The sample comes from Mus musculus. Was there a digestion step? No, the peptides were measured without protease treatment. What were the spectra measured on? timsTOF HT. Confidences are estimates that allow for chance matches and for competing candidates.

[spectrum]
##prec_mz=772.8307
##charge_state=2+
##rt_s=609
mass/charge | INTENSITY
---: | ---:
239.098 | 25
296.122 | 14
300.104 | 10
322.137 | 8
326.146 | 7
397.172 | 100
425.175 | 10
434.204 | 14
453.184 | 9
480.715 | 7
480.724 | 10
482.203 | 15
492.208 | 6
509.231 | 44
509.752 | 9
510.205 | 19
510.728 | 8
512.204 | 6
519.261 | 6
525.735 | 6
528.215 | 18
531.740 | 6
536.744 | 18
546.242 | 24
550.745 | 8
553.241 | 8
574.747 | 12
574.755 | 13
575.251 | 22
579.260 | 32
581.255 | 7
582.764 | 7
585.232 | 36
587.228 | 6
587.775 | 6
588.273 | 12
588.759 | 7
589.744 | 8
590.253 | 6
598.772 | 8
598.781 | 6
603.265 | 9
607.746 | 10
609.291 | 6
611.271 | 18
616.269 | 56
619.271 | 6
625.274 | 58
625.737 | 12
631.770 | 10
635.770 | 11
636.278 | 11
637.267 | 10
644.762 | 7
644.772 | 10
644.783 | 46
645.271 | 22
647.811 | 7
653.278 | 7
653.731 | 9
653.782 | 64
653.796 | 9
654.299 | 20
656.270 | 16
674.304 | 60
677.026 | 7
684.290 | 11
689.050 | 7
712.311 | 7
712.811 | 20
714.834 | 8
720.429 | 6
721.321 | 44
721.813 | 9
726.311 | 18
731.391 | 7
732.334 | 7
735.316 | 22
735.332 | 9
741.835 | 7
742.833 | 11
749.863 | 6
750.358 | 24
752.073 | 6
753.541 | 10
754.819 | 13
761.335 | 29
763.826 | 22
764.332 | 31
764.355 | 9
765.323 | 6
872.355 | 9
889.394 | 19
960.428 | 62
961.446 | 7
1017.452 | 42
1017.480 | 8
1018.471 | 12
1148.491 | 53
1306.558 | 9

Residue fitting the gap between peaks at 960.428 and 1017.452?
Delta = 57.024; match: glycine (G) (residue mass 57.021).

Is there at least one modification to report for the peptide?
No, there is none to report.

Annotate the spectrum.
296.12 [y3] | 397.17 [y4] | 528.22 [y5] | 585.23 [y6] | 656.27 [y7] | 546.24 [b5] | 603.27 [b6] | 674.30 [b7] | 761.34 [b8] | 889.39 [b9] | 960.43 [b10] | 480.72 [b10++] | 1017.45 [b11] | 509.23 [b11++] | 1148.49 [b12] | 574.75 [b12++] | 625.27 [b13++] | 1306.56 [b14] | 653.78 [b14++] | 735.32 [b15++] | 510.21 [y5-H2O] | 616.27 [b13-H2O++] | 644.78 [b14-H2O++] | 645.27 [b14-NH3++] | 726.31 [b15-H2O++] | 763.83 [precursor-H2O++] | 322.14 [int(TGY)] | 764.33 [precursor-H2O++ 13C]

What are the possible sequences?
MGSNRGASQAGMTGYG
How sure: 0.99

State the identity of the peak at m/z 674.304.
m/z 674.304, ion b7, the first 7 residues (MGSNRGA), charge 1+.

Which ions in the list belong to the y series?
y3, y4, y5, y6 and y7.

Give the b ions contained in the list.
b5, b6, b7, b8, b9, b10, b11, b12, b13, b14 and b15.